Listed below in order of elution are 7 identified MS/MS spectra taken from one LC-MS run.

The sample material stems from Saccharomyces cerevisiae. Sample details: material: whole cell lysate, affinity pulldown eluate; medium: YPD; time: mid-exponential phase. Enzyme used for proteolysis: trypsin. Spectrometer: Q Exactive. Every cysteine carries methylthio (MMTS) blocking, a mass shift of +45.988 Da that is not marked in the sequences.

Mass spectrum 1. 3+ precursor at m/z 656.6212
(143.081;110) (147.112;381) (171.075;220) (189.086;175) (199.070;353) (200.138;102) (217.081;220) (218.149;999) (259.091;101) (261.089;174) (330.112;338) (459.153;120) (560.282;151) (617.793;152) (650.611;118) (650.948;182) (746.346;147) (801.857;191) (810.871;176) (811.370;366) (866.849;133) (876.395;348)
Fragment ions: 218.15 = y2; 147.11 = y1; 199.07 = b2-H2O; 876.40 = y14++; 330.11 = b3-H2O; 217.08 = b2; 801.86 = y13-H2O++; 650.95 = prec-NH3+++; 810.87 = y13++; 189.09 = a2; 261.09 = int(ME); 617.79 = y10++; 560.28 = y9++; 746.35 = y12++; 866.85 = b14-H2O++; 459.15 = b4-H2O; 650.61 = prec-H2O+++; 200.14 = y2-H2O; 259.09 = int(EE)
Rank 1: ESMEEQDKERETEEAK (prob. 0.90)

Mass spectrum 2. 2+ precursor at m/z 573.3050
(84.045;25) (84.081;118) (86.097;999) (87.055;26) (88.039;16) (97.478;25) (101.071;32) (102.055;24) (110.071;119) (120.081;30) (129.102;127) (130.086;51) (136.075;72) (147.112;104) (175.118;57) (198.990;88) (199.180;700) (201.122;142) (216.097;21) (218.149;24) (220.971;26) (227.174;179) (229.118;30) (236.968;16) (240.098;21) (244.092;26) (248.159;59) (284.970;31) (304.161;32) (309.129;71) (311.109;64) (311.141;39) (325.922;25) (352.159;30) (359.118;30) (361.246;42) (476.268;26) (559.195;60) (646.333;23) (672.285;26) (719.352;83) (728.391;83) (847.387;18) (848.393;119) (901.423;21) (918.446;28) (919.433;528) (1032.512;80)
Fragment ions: 86.10 = immonium L/I; 199.18 = a2; 919.43 = y8; 227.17 = b2; 201.12 = int(DI-CO); 129.10 = y1-H2O; 848.39 = y7; 84.08 = immonium K-NH3; 147.11 = y1; 719.35 = y6; 1032.51 = y9; 248.16 = y2; 130.09 = y1-NH3; 361.25 = y3; 229.12 = int(DI); 359.12 = int(NED); 244.09 = int(EN); 87.06 = immonium N; 476.27 = y4; 84.05 = immonium E-H2O; 102.06 = immonium E; 901.42 = y8-H2O; 216.10 = int(EN-CO); 88.04 = immonium D
Rank 1: IIAENEDITK (prob. 0.99)

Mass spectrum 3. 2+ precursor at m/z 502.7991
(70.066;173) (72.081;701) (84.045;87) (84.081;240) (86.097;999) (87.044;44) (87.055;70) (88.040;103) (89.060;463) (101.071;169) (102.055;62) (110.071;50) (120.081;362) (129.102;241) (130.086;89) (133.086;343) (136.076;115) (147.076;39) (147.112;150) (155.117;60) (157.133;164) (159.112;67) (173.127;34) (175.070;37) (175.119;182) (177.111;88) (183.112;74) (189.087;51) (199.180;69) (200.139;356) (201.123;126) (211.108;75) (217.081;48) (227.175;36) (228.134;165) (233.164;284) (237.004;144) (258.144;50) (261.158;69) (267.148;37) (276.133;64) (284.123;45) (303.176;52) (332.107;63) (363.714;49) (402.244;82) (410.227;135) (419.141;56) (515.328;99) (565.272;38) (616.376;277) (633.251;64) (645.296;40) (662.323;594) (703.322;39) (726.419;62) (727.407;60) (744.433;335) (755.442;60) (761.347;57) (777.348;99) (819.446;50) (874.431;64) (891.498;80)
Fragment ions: 86.10 = immonium L/I; 72.08 = immonium V; 120.08 = immonium F; 744.43 = y6; 233.16 = a2; 616.38 = y5; 175.12 = y1; 101.07 = immonium Q; 515.33 = y4; 84.05 = immonium Q-NH3; 402.24 = y3; 891.50 = y7; 261.16 = b2; 726.42 = y6-H2O; 727.41 = y6-NH3; 303.18 = y2; 363.71 = y6-H2O++
Rank 1: IFQTLVQR (prob. 0.99)

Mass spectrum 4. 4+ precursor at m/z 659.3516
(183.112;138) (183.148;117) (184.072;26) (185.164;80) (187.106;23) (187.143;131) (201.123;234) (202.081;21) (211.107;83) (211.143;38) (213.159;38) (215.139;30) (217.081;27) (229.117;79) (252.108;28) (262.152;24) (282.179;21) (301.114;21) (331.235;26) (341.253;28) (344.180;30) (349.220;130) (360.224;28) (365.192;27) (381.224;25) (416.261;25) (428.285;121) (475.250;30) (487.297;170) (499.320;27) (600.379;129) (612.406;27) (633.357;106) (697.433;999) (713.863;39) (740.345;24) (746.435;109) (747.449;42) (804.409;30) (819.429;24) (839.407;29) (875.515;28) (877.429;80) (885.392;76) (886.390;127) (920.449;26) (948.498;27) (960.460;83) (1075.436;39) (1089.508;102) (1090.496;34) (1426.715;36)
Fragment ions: 697.43 = y6; 487.30 = y4; 349.22 = y6++; 600.38 = y5; 183.15 = int(IP-CO); 746.44 = b6; 633.36 = b5; 185.16 = int(LV-CO); 713.86 = b12++; 211.14 = int(IP); 213.16 = int(LV); 1426.72 = b12; 341.25 = b3; 217.08 = int(ES); 184.07 = int(NS-H2O); 416.26 = y3; 187.11 = int(SV); 282.18 = int(PLA); 202.08 = int(NS)
Rank 1: KLVYEIPTEHESPNNSVPLALQR (prob. 0.90)

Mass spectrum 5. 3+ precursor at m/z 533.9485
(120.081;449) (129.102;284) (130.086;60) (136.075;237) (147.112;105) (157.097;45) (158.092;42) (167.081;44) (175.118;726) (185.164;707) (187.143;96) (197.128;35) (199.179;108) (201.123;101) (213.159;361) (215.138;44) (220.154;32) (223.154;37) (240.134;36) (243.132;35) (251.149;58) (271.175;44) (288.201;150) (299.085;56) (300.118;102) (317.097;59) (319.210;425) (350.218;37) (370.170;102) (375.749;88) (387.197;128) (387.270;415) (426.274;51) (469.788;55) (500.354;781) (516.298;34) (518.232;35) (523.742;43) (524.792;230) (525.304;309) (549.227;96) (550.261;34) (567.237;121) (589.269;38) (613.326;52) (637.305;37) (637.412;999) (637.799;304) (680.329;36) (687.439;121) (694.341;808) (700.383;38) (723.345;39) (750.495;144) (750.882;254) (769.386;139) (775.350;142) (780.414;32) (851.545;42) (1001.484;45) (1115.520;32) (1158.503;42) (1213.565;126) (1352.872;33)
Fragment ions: 694.34 = y11++; 175.12 = y1; 185.16 = a2; 213.16 = b2; 637.80 = y10++; 750.88 = y12++; 775.35 = y6; 387.20 = y3; 370.17 = y3-NH3; 523.74 = y8++; 158.09 = y1-NH3; 1158.50 = y9-NH3; 589.27 = y5; 518.23 = y4
Rank 1: VLIVERDWAMPDR (prob. 0.99)

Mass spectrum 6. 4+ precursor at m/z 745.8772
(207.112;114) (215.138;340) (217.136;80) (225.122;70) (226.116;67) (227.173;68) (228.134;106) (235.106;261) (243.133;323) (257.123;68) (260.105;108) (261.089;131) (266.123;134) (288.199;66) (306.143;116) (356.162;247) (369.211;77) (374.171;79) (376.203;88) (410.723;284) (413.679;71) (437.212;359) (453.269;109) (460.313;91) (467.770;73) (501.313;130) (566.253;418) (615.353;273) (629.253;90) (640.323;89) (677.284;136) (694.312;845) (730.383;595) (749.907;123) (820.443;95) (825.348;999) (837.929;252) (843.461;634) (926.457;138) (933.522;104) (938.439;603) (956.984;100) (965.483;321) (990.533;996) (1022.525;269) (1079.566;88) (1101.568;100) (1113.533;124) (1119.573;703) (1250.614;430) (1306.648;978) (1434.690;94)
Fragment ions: 825.35 = y6; 1306.65 = y11; 694.31 = y5; 938.44 = y7; 566.25 = y4; 437.21 = y3; 215.14 = int(TI); 965.48 = b18++; 410.72 = b8++; 837.93 = b15++; 677.28 = y5-NH3; 266.12 = int(HQ); 260.11 = int(MQ); 933.52 = b9; 956.98 = b18-NH3++; 820.44 = b8; 1434.69 = y12; 640.32 = b12-NH3++; 369.21 = int(PSAI); 257.12 = int(GQA); 227.17 = int(IL); 226.12 = int(QP)
Rank 1: KLANHGQAILCTIHQPSAILMQEFDR (prob. 0.90)

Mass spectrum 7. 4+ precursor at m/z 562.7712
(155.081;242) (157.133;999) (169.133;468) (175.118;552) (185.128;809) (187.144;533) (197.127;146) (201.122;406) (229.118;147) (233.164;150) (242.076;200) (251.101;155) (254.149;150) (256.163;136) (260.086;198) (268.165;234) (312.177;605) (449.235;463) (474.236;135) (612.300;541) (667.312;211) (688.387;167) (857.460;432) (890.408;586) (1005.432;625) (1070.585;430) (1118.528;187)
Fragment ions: 157.13 = int(AL-CO); 185.13 = int(AL); 1005.43 = y7; 312.18 = y2; 890.41 = y6; 175.12 = y1; 612.30 = y4; 449.24 = y3; 201.12 = int(DI-CO); 155.08 = int(PG); 268.17 = int(PGL); 667.31 = y11++; 242.08 = b3-H2O; 260.09 = b3; 1118.53 = y8; 229.12 = int(DI)
Rank 1: GSDIFPGLGAGSALDFMYHHR (prob. 0.90)